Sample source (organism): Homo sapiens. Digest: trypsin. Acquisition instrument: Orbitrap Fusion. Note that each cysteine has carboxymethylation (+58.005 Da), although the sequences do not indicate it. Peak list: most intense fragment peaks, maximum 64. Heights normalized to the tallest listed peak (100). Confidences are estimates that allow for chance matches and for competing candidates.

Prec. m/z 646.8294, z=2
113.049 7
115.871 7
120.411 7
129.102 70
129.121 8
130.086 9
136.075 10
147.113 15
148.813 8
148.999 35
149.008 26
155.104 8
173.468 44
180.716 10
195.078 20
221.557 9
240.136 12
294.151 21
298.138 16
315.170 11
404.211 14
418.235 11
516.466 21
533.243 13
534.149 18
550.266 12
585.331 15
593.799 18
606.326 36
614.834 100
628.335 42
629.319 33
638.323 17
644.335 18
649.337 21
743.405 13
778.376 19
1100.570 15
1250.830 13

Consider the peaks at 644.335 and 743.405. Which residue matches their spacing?
The distance between the peaks is 99.070, which fits the residue mass of valine (V), 99.068.

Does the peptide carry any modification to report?
Yes, this peptide has oxidation on M10.

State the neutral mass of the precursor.
1291.644 Da, found by subtracting 1.00728 from the m/z and multiplying the difference by 2.

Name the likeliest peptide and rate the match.
KADSLEVQQM[Oxidation]K
Assignment confidence: 99%

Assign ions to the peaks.
ion	m/z
y1-H2O	129.102
y1-NH3	130.086
y1	147.113
y2	294.151
b3-NH3	298.138
b3	315.170
y4-NH3	533.243
y4	550.266
precursor-CH4SO^2	614.834
precursor-NH3^2	638.323
b6	644.335
y5	649.337
b7	743.405
y6	778.376
y10-CH4SO	1100.570

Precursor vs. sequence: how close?
The computed m/z is 646.8294; the error is therefore 0.0 ppm.